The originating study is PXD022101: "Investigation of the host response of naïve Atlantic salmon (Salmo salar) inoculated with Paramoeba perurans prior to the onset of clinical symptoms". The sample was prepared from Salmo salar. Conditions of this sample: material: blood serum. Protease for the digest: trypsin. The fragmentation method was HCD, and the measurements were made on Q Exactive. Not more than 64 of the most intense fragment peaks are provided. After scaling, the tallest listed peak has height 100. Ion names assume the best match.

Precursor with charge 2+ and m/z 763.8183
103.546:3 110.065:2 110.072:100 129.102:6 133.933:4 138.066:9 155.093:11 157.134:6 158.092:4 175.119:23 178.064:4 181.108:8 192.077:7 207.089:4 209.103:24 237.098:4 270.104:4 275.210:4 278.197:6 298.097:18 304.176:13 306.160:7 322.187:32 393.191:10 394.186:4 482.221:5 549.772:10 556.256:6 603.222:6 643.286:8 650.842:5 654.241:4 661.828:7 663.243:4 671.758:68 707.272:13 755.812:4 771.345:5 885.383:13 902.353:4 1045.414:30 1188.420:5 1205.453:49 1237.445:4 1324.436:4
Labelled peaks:
imm. H 110.072
a(2)+ 157.134
y(1)-NH3+ 158.092
y(1)+ 175.119
internal-AH-CO 181.108
internal-AH 209.103
internal-HC[Carbamidomethyl]-CO 270.104
internal-HC[Carbamidomethyl] 298.097
b(3)-H2O+ 304.176
y(2)+ 306.160
b(3)+ 322.187
y(3)+ 393.191
b(4)+ 482.221
y(4)+ 556.256
y(9)++ 603.222
y(5)+ 643.286
y(10)-NH3++ 663.243
y(10)++ 671.758
y(11)++ 707.272
y(6)+ 771.345
y(7)+ 885.383
y(8)+ 1045.414
y(9)-NH3+ 1188.420
y(9)+ 1205.453
Best candidate: IAHC[Carbamidomethyl]C[Carbamidomethyl]NQSYSMR
Confidence: 99%
Calculated mass: 1525.6224 Da
Mass error: -0.3 ppm
Cleavages seen: 11 of 11
Neutral mass: 1525.622 Da
Order not fixed by the main ion series: none